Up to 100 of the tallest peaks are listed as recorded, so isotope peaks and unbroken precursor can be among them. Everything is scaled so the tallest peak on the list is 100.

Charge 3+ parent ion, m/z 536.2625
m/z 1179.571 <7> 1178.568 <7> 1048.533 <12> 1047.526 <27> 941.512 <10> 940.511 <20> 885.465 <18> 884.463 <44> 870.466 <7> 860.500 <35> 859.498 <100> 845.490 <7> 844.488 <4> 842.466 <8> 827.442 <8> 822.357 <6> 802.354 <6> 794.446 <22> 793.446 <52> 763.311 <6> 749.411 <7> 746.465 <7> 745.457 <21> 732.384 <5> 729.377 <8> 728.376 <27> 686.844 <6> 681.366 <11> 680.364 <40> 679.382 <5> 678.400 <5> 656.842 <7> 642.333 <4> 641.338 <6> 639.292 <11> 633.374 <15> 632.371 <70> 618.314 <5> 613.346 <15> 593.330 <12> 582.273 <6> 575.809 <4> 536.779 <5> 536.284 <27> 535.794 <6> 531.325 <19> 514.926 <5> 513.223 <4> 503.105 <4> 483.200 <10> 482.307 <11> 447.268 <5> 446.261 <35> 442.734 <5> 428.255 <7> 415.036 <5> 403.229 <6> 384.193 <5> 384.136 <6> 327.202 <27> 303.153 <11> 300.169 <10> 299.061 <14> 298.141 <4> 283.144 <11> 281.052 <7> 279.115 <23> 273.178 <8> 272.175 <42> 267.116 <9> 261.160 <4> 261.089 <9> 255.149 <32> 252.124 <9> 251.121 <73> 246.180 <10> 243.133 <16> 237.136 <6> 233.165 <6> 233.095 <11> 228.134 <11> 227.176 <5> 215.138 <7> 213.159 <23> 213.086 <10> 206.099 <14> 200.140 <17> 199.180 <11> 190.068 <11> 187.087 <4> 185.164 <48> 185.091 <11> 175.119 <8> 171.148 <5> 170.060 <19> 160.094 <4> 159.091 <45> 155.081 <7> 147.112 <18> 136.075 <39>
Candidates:
1. WLEMYGVDMHVVK (99%)
Modified residues: none; Matched intensity: 25%; Backbone bonds with an ion: 10 of 12; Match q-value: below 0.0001; Source protein: Band 4.1-like protein 5 (EPB41L5, Q9HCM4); Residues: 226-238; Protein's organism: Homo sapiens
Fragment ions: 147.112: y1, 246.180: y2, 482.307: y4, 613.346: y5, 728.376: y6, 827.442: y7, 884.463: y8, 442.734: y8++, 1047.526: y9, 1178.568: y10, 300.169: b2, 272.175: a2, 483.200: internal VDMH, 136.075: Y immonium, 159.091: W immonium, 160.094: W immonium isotope, 273.178: a2 isotope, 729.377: y6 isotope, 885.465: y8 isotope, 1048.533: y9 isotope, 1179.571: y10 isotope
Probably mixed in: VINITSVLGR, charge 2, m/z 536.33; its peaks: 175.119: y1, 213.159: b2, 327.202: b3, 531.325: y5, 632.371: y6, 745.457: y7, 859.498: y8

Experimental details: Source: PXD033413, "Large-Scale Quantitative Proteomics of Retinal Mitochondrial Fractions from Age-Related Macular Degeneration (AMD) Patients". Species: Homo sapiens. The sample: material: retinal pigment epithelium, organelle-enriched fraction; clinical group: early AMD (Minnesota Grading System stage 2). Digested with trypsin. Acquired on Orbitrap Fusion Lumos.